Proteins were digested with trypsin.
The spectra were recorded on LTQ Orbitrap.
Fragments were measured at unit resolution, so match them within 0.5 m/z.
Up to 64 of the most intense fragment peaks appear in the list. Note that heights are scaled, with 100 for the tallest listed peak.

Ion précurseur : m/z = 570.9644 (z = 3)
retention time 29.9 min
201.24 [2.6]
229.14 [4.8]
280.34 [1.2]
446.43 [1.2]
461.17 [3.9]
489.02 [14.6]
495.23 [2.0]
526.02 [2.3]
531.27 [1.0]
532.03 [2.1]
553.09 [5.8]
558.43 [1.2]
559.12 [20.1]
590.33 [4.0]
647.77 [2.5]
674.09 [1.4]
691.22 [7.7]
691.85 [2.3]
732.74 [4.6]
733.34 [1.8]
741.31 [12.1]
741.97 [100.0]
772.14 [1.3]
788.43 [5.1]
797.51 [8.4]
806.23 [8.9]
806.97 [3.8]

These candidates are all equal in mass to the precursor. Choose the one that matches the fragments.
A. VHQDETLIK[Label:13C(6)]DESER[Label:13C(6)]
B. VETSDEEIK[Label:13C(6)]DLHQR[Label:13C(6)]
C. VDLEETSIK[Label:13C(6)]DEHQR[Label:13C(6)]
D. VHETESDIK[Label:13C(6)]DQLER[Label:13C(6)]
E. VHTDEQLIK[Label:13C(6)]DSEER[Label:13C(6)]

B - VETSDEEIK[Label:13C(6)]DLHQR[Label:13C(6)]. Match counts for b and y ions: 3 for A, 13 for B, 2 for C, 2 for D and 2 for E.

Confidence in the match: 0.99
Annotation: 559.12: y4+ | 526.02: y8++ | 590.33: y9++ | 647.77: y10++ | 691.22: y11++ | 741.97: y12++ | 806.23: y13++ | 229.14: b2+ | 532.03: b5+ | 732.74: y12-H2O++ | 489.02: y12-H2O+++ | 797.51: y13-H2O++